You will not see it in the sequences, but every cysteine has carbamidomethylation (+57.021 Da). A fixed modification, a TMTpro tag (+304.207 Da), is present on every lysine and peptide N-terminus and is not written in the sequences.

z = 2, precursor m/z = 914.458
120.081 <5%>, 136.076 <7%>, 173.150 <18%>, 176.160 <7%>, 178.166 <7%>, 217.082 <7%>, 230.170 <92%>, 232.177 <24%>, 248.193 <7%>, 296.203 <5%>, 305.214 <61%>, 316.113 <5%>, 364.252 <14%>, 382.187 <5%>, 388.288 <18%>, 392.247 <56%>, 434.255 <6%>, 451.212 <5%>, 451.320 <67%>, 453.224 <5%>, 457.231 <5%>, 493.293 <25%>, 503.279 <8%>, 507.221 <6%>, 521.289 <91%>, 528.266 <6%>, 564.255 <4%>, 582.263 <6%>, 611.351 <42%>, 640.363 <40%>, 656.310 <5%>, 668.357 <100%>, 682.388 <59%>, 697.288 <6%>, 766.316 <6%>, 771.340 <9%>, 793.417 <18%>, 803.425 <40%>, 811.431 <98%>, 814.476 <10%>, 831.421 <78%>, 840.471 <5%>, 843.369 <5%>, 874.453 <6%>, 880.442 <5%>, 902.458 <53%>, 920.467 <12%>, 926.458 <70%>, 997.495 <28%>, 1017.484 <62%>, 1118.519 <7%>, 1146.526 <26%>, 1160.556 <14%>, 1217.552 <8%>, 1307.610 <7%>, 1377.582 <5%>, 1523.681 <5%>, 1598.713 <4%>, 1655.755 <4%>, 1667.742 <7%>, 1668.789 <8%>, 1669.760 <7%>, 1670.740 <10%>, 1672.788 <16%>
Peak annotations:
120.081 Imm-F
136.076 Imm-Y
305.214 tag ion
316.113 AN(+0.98)E internal
364.252 a1
392.247 b1
451.320 y1
493.293 a2
503.279 b2-H2O
521.289 b2
611.351 y2
640.363 a3
668.357 b3
682.388 y3
793.417 y4-H2O
803.425 a4
811.431 y4
831.421 b4
902.458 b5
926.458 y5
997.495 y6
1017.484 b6
1146.526 b7
1160.556 y7
Ranking:
  SEFYAN(+0.98)EACK - 0.99
Elemental formula: C68[13C]14H124N14[15N]4O26S
Calculated mass: 1826.9006 Da
Matched intensity: 73%
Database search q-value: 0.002
Precursor neutral mass: 1826.901 Da
Order not shown by the fragments: none

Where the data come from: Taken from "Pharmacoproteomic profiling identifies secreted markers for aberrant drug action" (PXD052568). Source species: Homo sapiens. Conditions of this sample: strain: HepaRG. Cleavage enzyme: trypsin.